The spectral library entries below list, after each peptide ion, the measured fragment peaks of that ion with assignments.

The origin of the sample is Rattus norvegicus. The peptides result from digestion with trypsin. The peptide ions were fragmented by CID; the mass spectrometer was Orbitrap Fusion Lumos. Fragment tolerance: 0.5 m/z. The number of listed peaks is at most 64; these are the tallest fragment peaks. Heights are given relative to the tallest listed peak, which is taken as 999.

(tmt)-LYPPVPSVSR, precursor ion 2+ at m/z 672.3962
- 230.19		127
- 315.28		50 a_1
- 343.28		167 b_1
- 376.26		76
- 478.22		76
- 479.77		156
- 506.36		385 b_2
- 528.25		42 y_5-NH3
- 545.30		56 y_5
- 549.62		54
- 551.35		54
- 558.65		46
- 589.58		999
- 590.75		83
- 597.40		51
- 606.73		71
- 608.27		52
- 611.86		172
- 615.81		179
- 617.11		56
- 622.73		85
- 624.95		48
- 628.46		56
- 633.19		311
- 634.03		43
- 639.29		107
- 640.79		171
- 643.16		42
- 644.36		50 y_6
- 646.51		63
- 648.31		179
- 650.68		146
- 651.57		212
- 654.41		78
- 655.43		46
- 656.03		70
- 656.71		274
- 658.31		100
- 659.46		275
- 660.33		119
- 663.33		251 prec-H2O++
- 666.37		105
- 700.58		62
- 709.27		56
- 718.61		50
- 719.48		60
- 741.42		45 y_7
- 754.50		88
- 771.22		45
- 799.43		111 b_5
- 800.16		48
- 819.98		50
- 826.28		81
- 838.48		656 y_8
- 883.84		448
- 886.45		73
- 928.62		75
- 929.79		56
- 930.62		46
- 949.23		111
- 1001.51		231 y_9
- 1114.71		57
- 1186.65		65
- 1187.70		90
Estimated probability: 98%

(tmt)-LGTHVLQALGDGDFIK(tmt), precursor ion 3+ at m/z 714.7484
- 319.62		62
- 369.33		70 b_5++
- 376.24		504 y_1
- 377.28		88 y_1 M+1
- 425.87		72 b_6++
- 489.62		719
- 490.52		144
- 525.46		999 b_8++
- 526.41		58
- 568.03		140
- 581.98		451 b_9++ or y_14+++
- 610.51		308 b_10++
- 636.45		335 y_3
- 637.49		82 y_3 M+1
- 644.50		108
- 658.43		176
- 667.96		535 b_11++
- 668.90		161
- 670.00		62
- 679.08		73
- 683.61		85
- 686.55		62
- 689.54		56
- 693.99		170
- 696.55		116 b_12++
- 697.47		181
- 702.59		163
- 703.50		59
- 705.99		199
- 708.91		133 prec-H2O+++
- 736.64		60
- 737.60		97 b_5
- 751.46		85 y_4
- 754.07		617 b_13++
- 755.00		65
- 774.77		67
- 782.66		80
- 785.68		59
- 798.74		59
- 801.29		58
- 808.50		232 y_5
- 809.47		90 y_5 M+1
- 813.55		76
- 814.49		56
- 815.98		60
- 827.59		747 b_14++
- 828.62		63
- 834.49		61
- 850.50		83 b_6
- 870.49		88
- 875.15		93 b_15-H2O++
- 883.98		605 b_15++
- 884.63		424
- 923.50		179 y_6
- 924.53		63 y_6 M+1
- 962.56		79 y_7-H2O
- 978.73		58 b_7
- 980.61		440 y_7
- 981.57		231 y_7 M+1
- 993.46		78
- 1093.62		76 y_8
- 1094.74		63 y_8 M+1
- 1164.70		73 y_9
- 1165.61		57 y_9 M+1
Estimated probability: 99%

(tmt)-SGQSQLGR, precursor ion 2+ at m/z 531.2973
- 158.05		57 y_1-NH3
- 175.21		95 y_1
- 215.16		68 y_2-NH3
- 230.19		167
- 232.13		31 y_2
- 286.17		50
- 294.57		61
- 317.19		75 b_1
- 328.15		69
- 341.44		46
- 345.17		59 y_3
- 350.29		40
- 374.31		40 b_2
- 415.57		34
- 416.78		41
- 436.97		49
- 448.85		100
- 473.22		44 y_4
- 474.17		48
- 475.03		55
- 477.64		55
- 479.29		32
- 485.15		75
- 494.88		44
- 495.54		43
- 498.34		36
- 499.44		54
- 500.39		49
- 501.29		59
- 502.23		197 b_3
- 504.31		52
- 505.23		48
- 508.72		89
- 509.49		51
- 510.37		173
- 511.98		38
- 513.03		353
- 514.02		121
- 516.34		185
- 519.33		31
- 520.40		34
- 522.43		999 prec-H2O++
- 525.33		99
- 560.20		89 y_5
- 589.32		111 b_4
- 689.35		69 a_5
- 699.32		60 b_5-H2O
- 717.38		491 b_5
- 718.49		72 b_5 M+1
- 745.43		239 y_7
- 802.48		55 a_6
- 814.32		33
- 817.34		35
- 830.48		311 b_6
- 832.44		209
- 870.49		40 b_7-NH3
- 886.46		46
- 887.49		385 b_7
- 888.59		34 b_7 M+1
- 903.47		295
- 904.48		333
- 905.45		635
- 906.50		131
- 907.48		194
Estimated probability: 99%

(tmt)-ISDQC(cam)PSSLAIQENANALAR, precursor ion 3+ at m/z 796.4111
- 359.22		105 y_3
- 430.27		124 y_4 or b_2
- 544.29		201 y_5
- 569.24		155
- 600.25		220
- 600.96		98
- 609.50		121
- 615.35		118 y_6
- 635.89		132 b_10-H2O++
- 644.98		639 b_10++
- 673.39		130 b_4
- 701.58		512 b_11++
- 729.40		241 y_7
- 744.80		133
- 751.60		147
- 754.00		159
- 760.86		101
- 764.21		116
- 765.33		155 b_12++
- 766.31		96
- 769.85		999
- 770.61		176
- 771.77		125
- 775.34		549
- 776.39		220
- 777.37		120
- 778.30		165
- 779.20		118
- 780.65		244
- 781.65		134
- 782.59		116
- 783.94		227
- 785.00		349
- 785.79		96
- 787.63		130
- 830.18		292 b_13++
- 833.36		467 b_5
- 834.37		163 b_5 M+1
- 841.68		104
- 845.20		103
- 858.52		386 y_8
- 859.44		119 y_8 M+1
- 904.38		103
- 922.65		370 b_15++
- 946.74		114
- 948.08		139
- 986.48		480 y_9
- 987.47		267 y_9 M+1
- 1003.30		111
- 1006.31		109
- 1007.11		93
- 1009.08		207
- 1009.84		215
- 1015.27		751 b_17++
- 1063.27		94
- 1071.82		456 b_18++
- 1099.56		274 y_10
- 1100.65		169 y_10 M+1
- 1106.98		111 b_19++
- 1107.60		223
- 1170.69		229 y_11
- 1217.68		130 b_9
- 1288.72		157 b_10
- 1401.85		97 b_11
Estimated probability: 99%